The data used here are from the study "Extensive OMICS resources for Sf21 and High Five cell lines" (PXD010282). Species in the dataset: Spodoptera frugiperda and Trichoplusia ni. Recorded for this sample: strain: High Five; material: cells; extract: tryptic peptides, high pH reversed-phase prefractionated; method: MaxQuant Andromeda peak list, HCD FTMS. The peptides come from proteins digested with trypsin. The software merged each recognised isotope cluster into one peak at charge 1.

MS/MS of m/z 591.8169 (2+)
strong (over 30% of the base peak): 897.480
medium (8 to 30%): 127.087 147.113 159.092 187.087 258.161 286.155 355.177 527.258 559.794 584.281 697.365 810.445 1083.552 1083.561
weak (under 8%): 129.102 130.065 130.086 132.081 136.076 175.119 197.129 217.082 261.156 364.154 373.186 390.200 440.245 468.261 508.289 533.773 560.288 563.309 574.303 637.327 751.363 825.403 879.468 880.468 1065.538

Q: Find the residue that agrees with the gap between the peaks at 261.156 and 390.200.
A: The step is 129.044; glutamate (E) has residue mass 129.043 and matches it.

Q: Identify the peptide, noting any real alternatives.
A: VWSLLGHENK (very strong, 99%)

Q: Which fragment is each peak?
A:
y1 147.11
y2 261.16
y3 390.20
y4 527.26
y5 584.28
y6 697.37
y7 810.45
y8 897.48
y9 1083.56
b2 286.16
b3 373.19
y1-H2O 129.10
y1-NH3 130.09
y8-H2O 879.47
y9-NH3++ 533.77
b3-H2O 355.18
b4-H2O 468.26
a2 258.16
immonium W 159.09

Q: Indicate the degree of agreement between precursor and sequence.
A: With a calculated m/z of 591.8169, the error comes to -0.1 ppm.